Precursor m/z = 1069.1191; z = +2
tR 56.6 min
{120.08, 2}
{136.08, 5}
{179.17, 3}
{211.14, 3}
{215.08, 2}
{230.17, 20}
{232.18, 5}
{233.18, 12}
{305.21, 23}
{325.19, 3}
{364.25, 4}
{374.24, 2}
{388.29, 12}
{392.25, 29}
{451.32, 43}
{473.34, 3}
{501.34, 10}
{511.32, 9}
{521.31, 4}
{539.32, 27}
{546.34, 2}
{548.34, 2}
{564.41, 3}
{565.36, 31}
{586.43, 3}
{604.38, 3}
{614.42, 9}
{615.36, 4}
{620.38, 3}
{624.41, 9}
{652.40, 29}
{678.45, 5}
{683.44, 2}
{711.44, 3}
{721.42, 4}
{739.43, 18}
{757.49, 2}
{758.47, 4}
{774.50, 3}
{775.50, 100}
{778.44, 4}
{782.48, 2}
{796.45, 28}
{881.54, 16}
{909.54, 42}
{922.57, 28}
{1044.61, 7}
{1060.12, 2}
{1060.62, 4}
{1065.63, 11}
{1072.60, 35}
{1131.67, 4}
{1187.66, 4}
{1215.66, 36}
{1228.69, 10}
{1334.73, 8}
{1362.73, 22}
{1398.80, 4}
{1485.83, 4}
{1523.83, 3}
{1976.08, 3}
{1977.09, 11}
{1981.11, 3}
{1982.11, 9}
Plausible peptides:
#1 (tmtpro)-SFLSGLYE(me)FPLNK(tmtpro) | probable
Modified residues: a TMTpro tag on the N-terminus, methylation on E8 and a TMTpro tag on K13
Calculated mass: 2136.2116 Da
Mass error: +5.6 ppm
Matched intensity: 81%
Cleavages seen: 12 of 12
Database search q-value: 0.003
Protein match: tRNA (adenine(58)-N(1))-methyltransferase non-catalytic subunit TRM6 (TRMT6, Q9UJA5)
Protein's organism: Homo sapiens
Stretches of unproven order: none
Marked peaks:
451.32 → y1
565.36 → y2
678.45 → y3
775.50 → y4
922.57 → y5
1065.63 → y6
1228.69 → y7
1398.80 → y9
1485.83 → y10
392.25 → b1
539.32 → b2
652.40 → b3
739.43 → b4
796.45 → b5
909.54 → b6
1072.60 → b7
1215.66 → b8
1362.73 → b9
548.34 → y2-NH3
757.49 → y4-H2O
758.47 → y4-NH3
521.31 → b2-H2O
721.42 → b4-H2O
778.44 → b5-H2O
364.25 → a1
511.32 → a2
624.41 → a3
711.44 → a4
881.54 → a6
1044.61 → a7
1187.66 → a8
1334.73 → a9
211.14 → int. PL
325.19 → int. PLN
120.08 → imm. F
136.08 → imm. Y
305.21 → tag ion

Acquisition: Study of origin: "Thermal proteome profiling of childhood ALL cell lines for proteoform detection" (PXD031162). Taxon: Homo sapiens. Sample conditions: material: cells; health: childhood B cell precursor acute lymphoblastic leukemia; extract: soluble protein after heat treatment; fraction: 56. enzyme=trypsin. Mass spectrometer Q Exactive HF, fragmentation HCD.